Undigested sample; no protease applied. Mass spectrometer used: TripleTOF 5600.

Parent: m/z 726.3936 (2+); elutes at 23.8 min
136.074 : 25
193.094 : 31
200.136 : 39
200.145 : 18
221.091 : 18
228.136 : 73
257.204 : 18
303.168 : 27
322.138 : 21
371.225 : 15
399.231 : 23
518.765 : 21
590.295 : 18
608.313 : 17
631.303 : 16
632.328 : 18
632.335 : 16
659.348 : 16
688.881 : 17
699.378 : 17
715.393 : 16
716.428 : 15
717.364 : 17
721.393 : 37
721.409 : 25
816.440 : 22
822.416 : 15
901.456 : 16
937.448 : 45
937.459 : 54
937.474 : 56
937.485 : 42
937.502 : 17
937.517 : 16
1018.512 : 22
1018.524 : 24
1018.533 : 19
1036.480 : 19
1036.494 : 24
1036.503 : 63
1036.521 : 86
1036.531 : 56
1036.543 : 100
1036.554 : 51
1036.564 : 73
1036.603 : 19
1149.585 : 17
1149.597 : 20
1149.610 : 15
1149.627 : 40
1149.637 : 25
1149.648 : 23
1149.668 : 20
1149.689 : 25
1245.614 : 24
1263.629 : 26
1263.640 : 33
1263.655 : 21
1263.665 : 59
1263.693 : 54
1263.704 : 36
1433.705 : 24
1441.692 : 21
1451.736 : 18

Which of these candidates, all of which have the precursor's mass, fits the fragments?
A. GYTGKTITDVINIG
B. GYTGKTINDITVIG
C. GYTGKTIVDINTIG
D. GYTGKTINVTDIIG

A
Matched ions (b and y): 13 for A, 7 for B, 8 for C and 7 for D.

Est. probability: 99%
Ions assigned: 136.074 (immonium Y), 193.094 (a2), 221.091 (b2), 303.168 (y3), 322.138 (b3), 399.231 (y4-NH3), 518.765 (b10 2+), 590.295 (b6-H2O), 608.313 (b6), 632.335 (b12 2+), 688.881 (b13 2+), 717.364 (p-H2O 2+), 721.393 (b7), 822.416 (b8), 937.459 (b9), 1018.524 (b10-H2O), 1036.531 (b10), 1149.610 (b11), 1245.614 (b12-H2O), 1263.655 (b12)